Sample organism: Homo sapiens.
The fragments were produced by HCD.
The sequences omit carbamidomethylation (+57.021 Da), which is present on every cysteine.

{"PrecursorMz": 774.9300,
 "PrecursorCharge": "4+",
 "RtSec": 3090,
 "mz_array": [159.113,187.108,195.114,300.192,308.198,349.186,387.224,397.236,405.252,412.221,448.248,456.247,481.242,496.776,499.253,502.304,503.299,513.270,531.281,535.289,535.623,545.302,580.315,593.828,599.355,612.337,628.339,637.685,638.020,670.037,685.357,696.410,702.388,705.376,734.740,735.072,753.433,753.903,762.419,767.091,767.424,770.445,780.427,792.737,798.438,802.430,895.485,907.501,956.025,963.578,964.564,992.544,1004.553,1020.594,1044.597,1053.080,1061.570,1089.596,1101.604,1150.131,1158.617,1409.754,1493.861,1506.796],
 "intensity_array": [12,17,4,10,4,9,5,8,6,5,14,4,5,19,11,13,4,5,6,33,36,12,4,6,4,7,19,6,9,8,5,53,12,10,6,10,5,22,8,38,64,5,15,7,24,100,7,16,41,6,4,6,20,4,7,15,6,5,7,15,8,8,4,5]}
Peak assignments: 1061.570 is y9, 1158.617 is y10, 1409.754 is y13, 705.376 is y13 2+, 1506.796 is y14, 753.903 is y14 2+, 802.430 is y15 2+, 535.289 is y15 3+, 907.501 is y17 2+, 956.025 is y18 2+, 637.685 is y18 3+, 1004.553 is y19 2+, 670.037 is y19 3+, 1053.080 is y20 2+, 702.388 is y20 3+, 1101.604 is y21 2+, 734.740 is y21 3+, 1150.131 is y22 2+, 767.091 is y22 3+, 187.108 is b2, 300.192 is b3, 387.224 is b4, 531.281 is b6, 685.357 is b8, 798.438 is b9, 895.485 is b10, 992.544 is b11, 1089.596 is b12, 456.247 is b5-H2O, 513.270 is b6-H2O, 780.427 is b9-H2O, 159.113 is a2, 770.445 is a9, 195.114 is int(PP), 308.198 is int(LPP), 349.186 is int(PPPG), 405.252 is int(LPPP), 502.304 is int(PPPPL), 599.355 is int(PPPPPL), 535.623 is y15 3+ M+1, 638.020 is y18 3+ M+1, 735.072 is y21 3+ M+1, 767.424 is y22 3+ M+1
Interpretation: SVLSSGPGLPPPPPPLPPPGPPPLFENEGKK (high)
Modified residues: none; Error: +6.9 ppm; Cleavages seen: 16 of 30; Species: Homo sapiens; Stretches of unproven order: S1-V2, S5-G6, P7-G8, P15-L16, P19-P21, P23-K31